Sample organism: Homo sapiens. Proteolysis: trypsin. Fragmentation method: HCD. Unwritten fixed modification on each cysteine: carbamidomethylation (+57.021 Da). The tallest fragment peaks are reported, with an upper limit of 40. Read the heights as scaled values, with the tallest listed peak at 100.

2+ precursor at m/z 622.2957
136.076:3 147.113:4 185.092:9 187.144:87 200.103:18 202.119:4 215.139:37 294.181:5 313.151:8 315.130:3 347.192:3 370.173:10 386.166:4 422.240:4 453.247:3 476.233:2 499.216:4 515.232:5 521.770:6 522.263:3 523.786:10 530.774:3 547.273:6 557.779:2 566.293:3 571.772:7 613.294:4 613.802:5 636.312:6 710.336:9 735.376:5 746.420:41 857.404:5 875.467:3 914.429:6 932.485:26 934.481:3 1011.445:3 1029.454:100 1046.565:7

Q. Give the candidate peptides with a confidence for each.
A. TLN(deam)GFYAEAEK
Reliability: 99%
Could also be: nothing close

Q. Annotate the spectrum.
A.
147.11  y1+
347.19  y3+
476.23  y4+
547.27  y5+
710.34  y6+
857.40  y7+
914.43  y8+
1029.45  y9+
515.23  y9++
571.77  y10++
215.14  b2+
1011.45  y9-H2O+
187.14  a2+
613.29  parent-H2O++
136.08  imm Y

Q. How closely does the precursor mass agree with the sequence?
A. The expected m/z is 622.2957, making the error 0.0 ppm.

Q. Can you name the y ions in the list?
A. y1, y3, y4, y5, y6, y7, y8, y9 and y10.